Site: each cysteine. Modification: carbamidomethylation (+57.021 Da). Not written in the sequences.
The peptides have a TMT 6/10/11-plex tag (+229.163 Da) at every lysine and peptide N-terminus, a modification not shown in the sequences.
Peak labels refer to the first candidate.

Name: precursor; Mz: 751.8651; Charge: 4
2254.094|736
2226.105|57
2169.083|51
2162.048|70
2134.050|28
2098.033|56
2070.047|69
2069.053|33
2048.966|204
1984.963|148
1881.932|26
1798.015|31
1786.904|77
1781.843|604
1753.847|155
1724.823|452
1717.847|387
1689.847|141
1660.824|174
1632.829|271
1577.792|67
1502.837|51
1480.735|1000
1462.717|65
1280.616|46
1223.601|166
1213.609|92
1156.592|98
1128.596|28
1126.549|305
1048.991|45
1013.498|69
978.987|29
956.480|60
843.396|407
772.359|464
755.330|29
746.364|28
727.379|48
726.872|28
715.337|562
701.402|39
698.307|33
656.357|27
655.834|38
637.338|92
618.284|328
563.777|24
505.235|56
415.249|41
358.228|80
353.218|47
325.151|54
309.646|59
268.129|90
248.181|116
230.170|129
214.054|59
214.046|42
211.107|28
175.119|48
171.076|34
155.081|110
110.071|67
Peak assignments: y_1 +R (175.119), y_5 (505.235), y_6 +P[Oxidation] (618.284), y_6²⁺ (309.646), y_7 +P (715.337), y_8 +G (772.359), y_9 +A (843.396), y_10 +L (956.480), y_11 +G (1013.498), y_12 +P[Oxidation] (1126.549), y_12²⁺ (563.777), y_13 +P (1223.601), y_14 +G (1280.616), b_1 +Q (358.228), b_2 +G (415.249), b_5 +PSG (656.357), b_10 (1156.592), b_11 +G (1213.609), b_12²⁺ +P (655.834), b_14 +P[Oxidation]G (1480.735), b_16 +P[Oxidation]M (1724.823), b_17 +G (1781.843), b_20 +PP[Oxidation]G (2048.966), b_21 +L (2162.048), y_7-NH3 (698.307), y_8-NH3 (755.330), b_14-H2O (1462.717), a_10 (1128.596), a_17 (1753.847), a_21 (2134.050), int(GP) (155.081), int(P[Oxidation]G) (171.076), int(PP[Oxidation]) (211.107), int(GPP[Oxidation]) (268.129), int(GPP[Oxidation]G) (325.151), intact tag (230.170)
Peptide call: QGPSGASGERGPP[Oxidation]GP[Oxidation]MGPP[Oxidation]GLAGPP[Oxidation]GESGR (uncertain, 55%); alternatively QGPSGASGERGPP[Oxidation]GPM[Oxidation]GPP[Oxidation]GLAGPP[Oxidation]GESGR (outside chance, 15%); alternatively another sequence or form (outside chance, 30%)
Precursor neutral mass: 3003.431 Da

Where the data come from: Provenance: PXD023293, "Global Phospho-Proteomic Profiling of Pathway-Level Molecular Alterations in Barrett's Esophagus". This one is from Homo sapiens. Conditions of this sample: material: esophageal biopsy; multiplexed: Barrett's esophagus, paired adjacent normal and non-Barrett's control biopsies. Digestion protease: trypsin. The experiment used Q Exactive HF-X as its mass spectrometer. Note that fragments of known charge are reported as if singly charged.